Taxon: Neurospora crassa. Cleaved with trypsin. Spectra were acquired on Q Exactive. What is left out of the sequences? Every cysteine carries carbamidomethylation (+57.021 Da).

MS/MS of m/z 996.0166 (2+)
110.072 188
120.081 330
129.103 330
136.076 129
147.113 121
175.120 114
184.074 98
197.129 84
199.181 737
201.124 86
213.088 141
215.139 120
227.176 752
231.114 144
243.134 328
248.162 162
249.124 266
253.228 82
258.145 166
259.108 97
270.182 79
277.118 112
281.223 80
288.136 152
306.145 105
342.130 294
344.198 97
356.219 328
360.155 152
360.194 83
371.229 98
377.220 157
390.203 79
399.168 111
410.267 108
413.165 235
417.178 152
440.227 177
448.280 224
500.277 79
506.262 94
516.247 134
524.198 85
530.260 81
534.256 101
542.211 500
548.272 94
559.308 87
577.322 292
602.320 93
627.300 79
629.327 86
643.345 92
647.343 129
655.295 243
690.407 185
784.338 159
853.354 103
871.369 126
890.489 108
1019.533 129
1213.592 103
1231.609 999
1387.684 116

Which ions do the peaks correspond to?
y_1: 147.113
y_2: 248.162
y_4: 448.280
y_5: 577.322
y_6: 690.407
y_8: 890.489
y_9: 1019.533
y_11: 1231.609
y_13: 1387.684
b_2: 227.176
b_3: 356.219
y_1-18: 129.103
y_5-18: 559.308
y_11-18: 1213.592
b_6-18: 643.345
a_2: 199.181
internal VP: 197.129
internal SL: 201.124
internal PD: 213.088
internal LT: 215.139
internal FT-18: 231.114
internal LE: 243.134
internal FT: 249.124
internal TGV: 258.145
internal EF-18: 259.108
internal EF: 277.118
internal FTG-18: 288.136
internal FTG: 306.145
internal PDE: 342.130
internal LEF: 390.203
internal PDEAE: 542.211
internal PDEAEI: 655.295
imm(F): 120.081

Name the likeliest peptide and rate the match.
LLEFTGVPDEAEIESLTK
Confidence in the match: almost certain

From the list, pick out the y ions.
y1, y2, y4, y5, y6, y8, y9, y11 and y13.

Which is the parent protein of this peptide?
MIF4G domain-containing protein (NCU07868, U9WGE0), residues 1304 to 1321.

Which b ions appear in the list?
b2 and b3.

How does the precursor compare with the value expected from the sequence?
The error is +2.0 ppm, given a calculated m/z of 996.0146.